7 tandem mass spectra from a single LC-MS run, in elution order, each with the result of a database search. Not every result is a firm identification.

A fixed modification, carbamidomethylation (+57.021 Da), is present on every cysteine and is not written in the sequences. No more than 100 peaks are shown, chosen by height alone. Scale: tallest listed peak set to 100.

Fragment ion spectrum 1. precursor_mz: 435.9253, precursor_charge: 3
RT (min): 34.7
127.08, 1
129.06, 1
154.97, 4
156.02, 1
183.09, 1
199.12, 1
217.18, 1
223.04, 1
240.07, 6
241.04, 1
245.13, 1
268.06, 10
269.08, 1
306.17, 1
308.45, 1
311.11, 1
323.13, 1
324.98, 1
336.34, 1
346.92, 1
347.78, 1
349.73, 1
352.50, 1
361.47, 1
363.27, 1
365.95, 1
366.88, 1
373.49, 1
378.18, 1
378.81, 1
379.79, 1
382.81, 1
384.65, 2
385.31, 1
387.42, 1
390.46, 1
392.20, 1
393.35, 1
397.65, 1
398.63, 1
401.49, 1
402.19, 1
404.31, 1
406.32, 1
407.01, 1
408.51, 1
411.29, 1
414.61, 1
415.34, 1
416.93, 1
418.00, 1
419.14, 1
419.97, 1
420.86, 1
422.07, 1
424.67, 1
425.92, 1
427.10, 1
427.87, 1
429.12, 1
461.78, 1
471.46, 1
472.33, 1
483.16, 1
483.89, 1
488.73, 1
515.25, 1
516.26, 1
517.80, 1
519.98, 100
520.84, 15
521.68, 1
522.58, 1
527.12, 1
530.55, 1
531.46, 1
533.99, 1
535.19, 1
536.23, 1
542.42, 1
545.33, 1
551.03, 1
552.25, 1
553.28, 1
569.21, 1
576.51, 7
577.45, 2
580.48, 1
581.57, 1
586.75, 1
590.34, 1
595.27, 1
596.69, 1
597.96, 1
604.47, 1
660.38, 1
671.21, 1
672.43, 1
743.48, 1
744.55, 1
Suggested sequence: GPIPLPTRK(+42.01)ER (prob. 90%)
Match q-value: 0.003 | Observed mass: 1304.754 Da
Fragment annotation:
  519.98 y8^2
  576.51 y9^2 +I
  384.65 y9^3
  154.97 b2 +GP
  268.06 b3 +I

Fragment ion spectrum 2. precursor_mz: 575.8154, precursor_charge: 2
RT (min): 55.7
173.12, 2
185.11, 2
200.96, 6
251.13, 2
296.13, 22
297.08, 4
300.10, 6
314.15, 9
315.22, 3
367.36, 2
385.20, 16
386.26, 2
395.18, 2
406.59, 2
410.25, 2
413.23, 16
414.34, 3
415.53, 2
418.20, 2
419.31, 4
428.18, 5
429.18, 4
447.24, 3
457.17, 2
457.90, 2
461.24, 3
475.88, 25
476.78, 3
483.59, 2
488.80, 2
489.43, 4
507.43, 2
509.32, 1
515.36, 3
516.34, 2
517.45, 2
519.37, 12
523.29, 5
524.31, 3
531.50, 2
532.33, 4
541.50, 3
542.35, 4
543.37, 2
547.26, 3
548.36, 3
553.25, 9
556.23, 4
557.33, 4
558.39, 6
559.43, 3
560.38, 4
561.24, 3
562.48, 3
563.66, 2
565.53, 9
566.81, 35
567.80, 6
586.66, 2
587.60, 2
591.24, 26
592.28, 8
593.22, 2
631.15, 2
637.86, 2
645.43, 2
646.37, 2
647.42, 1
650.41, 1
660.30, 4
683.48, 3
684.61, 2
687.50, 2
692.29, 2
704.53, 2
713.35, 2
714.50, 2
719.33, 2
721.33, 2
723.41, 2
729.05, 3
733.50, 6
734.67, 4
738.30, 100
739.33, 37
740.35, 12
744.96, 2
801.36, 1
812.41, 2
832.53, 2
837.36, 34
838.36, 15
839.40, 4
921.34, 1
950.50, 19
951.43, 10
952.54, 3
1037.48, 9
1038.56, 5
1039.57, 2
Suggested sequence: LTPTLDPTHR (prob. 30%) / SLISGKRM(+15.99)DK (prob. 10%)
Observed mass: 1149.616 Da
Fragment annotation, taking the likeliest candidate:
  738.30 y6
  1037.48 y9 +TPT
  519.37 y9^2
  385.20 a4
  413.23 b4 or y3
  566.81 precursor-18^2
  739.33 y6 13C
  1038.56 y9 13C

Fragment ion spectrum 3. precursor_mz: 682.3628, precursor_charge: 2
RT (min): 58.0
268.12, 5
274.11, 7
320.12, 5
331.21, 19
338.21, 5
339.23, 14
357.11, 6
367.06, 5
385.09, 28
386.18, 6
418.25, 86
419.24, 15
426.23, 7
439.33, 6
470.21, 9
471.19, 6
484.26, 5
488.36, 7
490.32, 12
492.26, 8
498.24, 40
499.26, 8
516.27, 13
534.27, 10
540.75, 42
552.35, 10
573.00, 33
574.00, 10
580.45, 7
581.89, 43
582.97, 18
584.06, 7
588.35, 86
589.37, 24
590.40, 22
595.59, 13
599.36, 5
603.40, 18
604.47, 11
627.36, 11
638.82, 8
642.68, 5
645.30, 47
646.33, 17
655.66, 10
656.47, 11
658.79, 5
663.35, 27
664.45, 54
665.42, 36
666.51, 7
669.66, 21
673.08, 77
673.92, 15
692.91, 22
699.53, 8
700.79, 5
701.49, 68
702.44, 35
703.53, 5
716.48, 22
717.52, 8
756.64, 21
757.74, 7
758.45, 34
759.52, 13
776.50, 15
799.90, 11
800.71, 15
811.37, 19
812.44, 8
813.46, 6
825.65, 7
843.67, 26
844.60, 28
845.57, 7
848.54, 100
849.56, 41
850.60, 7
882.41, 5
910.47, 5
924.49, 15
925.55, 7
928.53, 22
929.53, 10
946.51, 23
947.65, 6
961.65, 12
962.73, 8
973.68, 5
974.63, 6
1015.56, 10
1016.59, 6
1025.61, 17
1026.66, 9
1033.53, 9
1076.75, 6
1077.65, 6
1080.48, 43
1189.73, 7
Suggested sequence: EGTDLFLK(+42.01)SGVR (prob. 99%)
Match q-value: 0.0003 | Observed mass: 1362.711 Da
Fragment annotation:
  274.11 y2 +VR
  331.21 y3 +G
  418.25 y4 +S
  588.35 y5 +K(+42.01)
  701.49 y6 +L
  848.54 y7 +F
  961.65 y8 +L
  1076.75 y9 +D
  516.27 b5
  663.35 b6 +F
  776.50 b7 +L
  946.51 b8 +K(+42.01)
  1033.53 b9 +S
  1189.73 b11 +GV
  385.09 b4-18
  498.24 b5-18
  645.30 b6-18
  758.45 b7-18
  928.53 b8-18
  1015.56 b9-18
  488.36 a5
  673.08 precursor-18^2
  419.24 y4 13C
  499.26 b5-18 13C
  646.33 b6-18 13C
  702.44 y6 13C
  759.52 b7-18 13C
  849.56 y7 13C
  947.65 b8 13C
  962.73 y8 13C

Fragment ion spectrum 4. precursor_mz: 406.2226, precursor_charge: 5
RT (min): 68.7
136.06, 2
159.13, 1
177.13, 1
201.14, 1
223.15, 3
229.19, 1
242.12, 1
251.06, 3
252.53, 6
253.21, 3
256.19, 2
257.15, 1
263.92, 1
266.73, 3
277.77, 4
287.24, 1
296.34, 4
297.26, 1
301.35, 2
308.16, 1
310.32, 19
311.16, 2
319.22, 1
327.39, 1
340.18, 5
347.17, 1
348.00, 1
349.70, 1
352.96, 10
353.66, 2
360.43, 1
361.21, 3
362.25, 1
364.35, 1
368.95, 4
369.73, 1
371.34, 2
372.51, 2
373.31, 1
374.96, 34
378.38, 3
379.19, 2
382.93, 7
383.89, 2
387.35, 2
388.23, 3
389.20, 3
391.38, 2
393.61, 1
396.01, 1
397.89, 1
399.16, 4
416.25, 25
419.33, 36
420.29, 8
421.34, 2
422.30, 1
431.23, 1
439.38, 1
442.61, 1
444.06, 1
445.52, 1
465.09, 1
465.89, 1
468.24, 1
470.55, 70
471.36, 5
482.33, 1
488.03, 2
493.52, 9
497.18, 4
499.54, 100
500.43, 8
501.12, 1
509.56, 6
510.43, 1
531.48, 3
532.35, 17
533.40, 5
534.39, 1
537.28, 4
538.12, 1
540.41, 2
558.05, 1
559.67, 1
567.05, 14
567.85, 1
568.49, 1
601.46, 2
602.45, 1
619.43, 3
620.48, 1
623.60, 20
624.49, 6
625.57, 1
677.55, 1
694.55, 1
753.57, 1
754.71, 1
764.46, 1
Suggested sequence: RVYISYLDSVHFFRPK (prob. 99%)
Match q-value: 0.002 | Source protein: Histone acetyltransferase p300 (EP300, Q09472) | Observed mass: 2026.077 Da
Fragment annotation:
  509.56 y8^2
  567.05 y9^2 +D
  623.60 y10^2 +L
  470.55 y11^3 +Y
  499.54 y12^3 +S
  256.19 b2 +RV
  419.33 b3 +Y
  532.35 b4 +I
  266.73 b4^2
  619.43 b5 +S
  310.32 b5^2
  493.52 y12-18^3
  416.25 y6^2 or y10^3
  420.29 b3 13C
  533.40 b4 13C
  620.48 b5 13C

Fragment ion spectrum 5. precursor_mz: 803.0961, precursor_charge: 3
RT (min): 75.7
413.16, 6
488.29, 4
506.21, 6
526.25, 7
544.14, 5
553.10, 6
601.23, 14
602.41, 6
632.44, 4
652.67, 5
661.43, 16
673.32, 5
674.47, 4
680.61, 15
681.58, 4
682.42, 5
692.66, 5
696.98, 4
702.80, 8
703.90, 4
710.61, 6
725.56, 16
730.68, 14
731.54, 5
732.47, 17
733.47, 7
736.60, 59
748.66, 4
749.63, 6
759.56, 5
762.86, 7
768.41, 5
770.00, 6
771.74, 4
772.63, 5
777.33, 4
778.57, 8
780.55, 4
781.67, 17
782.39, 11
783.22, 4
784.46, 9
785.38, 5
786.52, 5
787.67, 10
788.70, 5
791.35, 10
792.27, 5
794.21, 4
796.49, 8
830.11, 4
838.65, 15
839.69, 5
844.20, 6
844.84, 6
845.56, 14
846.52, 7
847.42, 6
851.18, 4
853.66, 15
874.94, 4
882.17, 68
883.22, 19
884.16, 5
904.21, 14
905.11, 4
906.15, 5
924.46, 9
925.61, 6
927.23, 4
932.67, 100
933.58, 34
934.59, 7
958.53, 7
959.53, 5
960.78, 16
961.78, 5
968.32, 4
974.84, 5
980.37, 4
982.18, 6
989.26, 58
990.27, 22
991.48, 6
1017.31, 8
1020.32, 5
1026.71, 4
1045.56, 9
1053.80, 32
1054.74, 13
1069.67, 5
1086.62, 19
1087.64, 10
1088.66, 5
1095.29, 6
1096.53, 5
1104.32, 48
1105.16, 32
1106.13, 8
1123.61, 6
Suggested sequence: SLTELTGNPRHDQLLMLIAER (prob. 99%)
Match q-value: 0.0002 | Observed mass: 2406.266 Da
Fragment annotation:
  488.29 y4
  732.47 y6 +ML
  845.56 y7 +L
  958.53 y8 +L
  1086.62 y9 +Q
  853.66 y14^2
  882.17 y15^2 +G
  932.67 y16^2 +T
  989.26 y17^2 +L
  1053.80 y18^2 +E
  1104.32 y19^2 +T
  736.60 y19^3
  725.56 b13^2
  782.39 b14^2 +L
  838.65 b15^2 +L
  904.21 b16^2 +M
  960.78 b17^2 +L
  1017.31 b18^2 +I
  787.67 y13-18^2
  601.23 y5 or y10^2
  733.47 y6 13C
  846.52 y7 13C
  1087.64 y9 13C

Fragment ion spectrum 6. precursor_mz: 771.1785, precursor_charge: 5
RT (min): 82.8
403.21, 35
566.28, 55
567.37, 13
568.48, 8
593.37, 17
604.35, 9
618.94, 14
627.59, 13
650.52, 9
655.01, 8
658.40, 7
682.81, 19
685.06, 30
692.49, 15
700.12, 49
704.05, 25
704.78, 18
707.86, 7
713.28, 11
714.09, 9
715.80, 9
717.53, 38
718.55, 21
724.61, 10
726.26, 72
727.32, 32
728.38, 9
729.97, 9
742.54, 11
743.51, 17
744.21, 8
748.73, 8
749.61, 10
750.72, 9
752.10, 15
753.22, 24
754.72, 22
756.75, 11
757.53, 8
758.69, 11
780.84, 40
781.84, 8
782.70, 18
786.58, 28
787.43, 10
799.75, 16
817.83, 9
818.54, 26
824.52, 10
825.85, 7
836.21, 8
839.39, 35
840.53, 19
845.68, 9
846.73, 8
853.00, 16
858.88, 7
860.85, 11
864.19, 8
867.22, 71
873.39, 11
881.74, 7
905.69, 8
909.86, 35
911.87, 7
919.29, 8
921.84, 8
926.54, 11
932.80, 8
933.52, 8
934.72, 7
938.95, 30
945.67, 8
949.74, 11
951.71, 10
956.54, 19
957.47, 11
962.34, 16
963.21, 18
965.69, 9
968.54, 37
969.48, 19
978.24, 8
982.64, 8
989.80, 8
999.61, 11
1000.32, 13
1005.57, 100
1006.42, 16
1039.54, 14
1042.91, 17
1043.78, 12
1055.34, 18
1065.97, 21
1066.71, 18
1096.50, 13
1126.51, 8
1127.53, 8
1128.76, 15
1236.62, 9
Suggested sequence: GLIYNEVHLHAPHAEQLEGFTLQQSAELCYPMR (prob. 99%)
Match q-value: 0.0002 | Observed mass: 3850.856 Da
Fragment annotation:
  403.21 y3 +PMR
  566.28 y4 +Y
  726.26 y5 +C
  839.39 y6 +L
  968.54 y7 +E
  1126.51 y9 +SA
  965.69 y16^2
  926.54 b8
  905.69 b16^2
  685.06 b18^3 +LE
  1128.76 b20^2 +GF
  867.22 b23^3 +TLQ
  909.86 b24^3 +Q
  1005.57 b27^3 +SAE
  1039.54 b9 or y8
  567.37 y4 13C
  727.32 y5 13C
  840.53 y6 13C
  969.48 y7 13C

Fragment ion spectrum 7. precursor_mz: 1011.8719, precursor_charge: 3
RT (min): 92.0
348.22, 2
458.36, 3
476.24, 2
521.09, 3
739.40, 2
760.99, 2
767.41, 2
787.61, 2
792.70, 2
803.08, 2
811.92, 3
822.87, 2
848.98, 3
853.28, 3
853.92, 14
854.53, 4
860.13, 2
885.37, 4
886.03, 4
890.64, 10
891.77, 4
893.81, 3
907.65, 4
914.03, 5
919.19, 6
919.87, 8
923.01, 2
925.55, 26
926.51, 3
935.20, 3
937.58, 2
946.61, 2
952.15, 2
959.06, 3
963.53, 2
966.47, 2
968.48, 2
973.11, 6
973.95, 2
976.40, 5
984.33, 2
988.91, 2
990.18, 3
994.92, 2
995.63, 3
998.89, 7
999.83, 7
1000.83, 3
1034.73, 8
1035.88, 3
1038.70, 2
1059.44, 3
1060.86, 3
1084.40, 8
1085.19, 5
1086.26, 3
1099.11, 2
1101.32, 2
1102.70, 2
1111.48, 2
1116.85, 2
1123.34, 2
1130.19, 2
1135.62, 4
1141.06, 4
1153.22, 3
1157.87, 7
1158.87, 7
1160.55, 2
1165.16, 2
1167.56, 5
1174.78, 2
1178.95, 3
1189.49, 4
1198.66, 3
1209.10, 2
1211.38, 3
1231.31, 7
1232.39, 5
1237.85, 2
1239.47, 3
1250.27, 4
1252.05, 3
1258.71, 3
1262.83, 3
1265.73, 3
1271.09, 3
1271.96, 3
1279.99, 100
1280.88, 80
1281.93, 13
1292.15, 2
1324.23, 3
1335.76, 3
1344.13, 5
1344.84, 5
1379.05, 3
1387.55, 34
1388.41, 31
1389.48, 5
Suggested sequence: FLSQPFFVAEVFTGSPGKYVSLKDTIR (prob. 99%)
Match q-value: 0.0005 | Observed mass: 3032.594 Da
Fragment annotation:
  1084.40 y20^2
  1279.99 y23^2 +PFF
  853.92 y23^3
  1387.55 y25^2 +SQ
  348.22 b3 +FLS
  476.24 b4 +Q
  966.47 b8
  890.64 y24-17^3 or y24-18^3
  925.55 y25^3 or y17-18^2

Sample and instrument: Protease used: trypsin. Spectra from LTQ Orbitrap Elite, fragmentation method CID. Expect fragment mass errors of up to 0.5 m/z.